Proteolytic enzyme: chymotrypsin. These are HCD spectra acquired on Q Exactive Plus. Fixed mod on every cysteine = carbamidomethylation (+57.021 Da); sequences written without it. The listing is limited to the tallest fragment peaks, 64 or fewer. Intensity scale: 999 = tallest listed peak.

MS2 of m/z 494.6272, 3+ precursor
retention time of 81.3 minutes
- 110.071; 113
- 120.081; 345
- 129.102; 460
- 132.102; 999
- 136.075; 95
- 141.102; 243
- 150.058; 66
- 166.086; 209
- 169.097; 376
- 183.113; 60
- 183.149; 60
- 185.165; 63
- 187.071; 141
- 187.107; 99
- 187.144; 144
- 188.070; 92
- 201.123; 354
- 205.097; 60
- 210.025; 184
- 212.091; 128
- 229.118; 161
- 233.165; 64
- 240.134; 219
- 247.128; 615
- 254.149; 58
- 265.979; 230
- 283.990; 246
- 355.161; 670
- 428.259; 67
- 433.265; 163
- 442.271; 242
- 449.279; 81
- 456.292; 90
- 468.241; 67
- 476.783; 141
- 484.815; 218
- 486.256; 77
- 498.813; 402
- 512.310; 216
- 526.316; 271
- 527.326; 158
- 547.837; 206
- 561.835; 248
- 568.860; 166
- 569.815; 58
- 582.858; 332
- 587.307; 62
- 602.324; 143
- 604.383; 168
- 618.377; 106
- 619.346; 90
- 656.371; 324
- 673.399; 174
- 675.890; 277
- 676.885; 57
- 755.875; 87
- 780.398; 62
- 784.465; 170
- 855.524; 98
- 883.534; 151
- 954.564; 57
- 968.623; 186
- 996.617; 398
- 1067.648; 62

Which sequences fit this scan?
RVSLAEKVIPAADL
Confidence: 0.99
Other candidates: none found

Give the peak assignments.
* 120.081 = b2-NH3(2+)
* 132.102 = y1
* 141.102 = internal PA-CO
* 169.097 = internal PA
* 183.113 = internal SL-H2O
* 187.071 = internal AD
* 187.107 = internal VS
* 201.123 = internal SL
* 229.118 = y2-H2O
* 240.134 = internal PAA
* 247.128 = y2
* 355.161 = internal PAAD
* 433.265 = b8-H2O(2+)
* 442.271 = b8(2+)
* 456.292 = b4
* 468.241 = y5-H2O
* 486.256 = y5
* 498.813 = b9(2+)
* 527.326 = b5
* 582.858 = b11(2+)
* 618.377 = b12(2+)
* 656.371 = b6
* 675.890 = b13(2+)
* 784.465 = b7
* 883.534 = b8
* 968.623 = a9
* 996.617 = b9

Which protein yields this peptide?
Glycogen phosphorylase, brain form (PYGB, P11216), residues 650 to 663; it is shared, with other genes numbering 2.

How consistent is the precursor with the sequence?
Since the calculated m/z is 494.6277, the error works out to -1.0 ppm.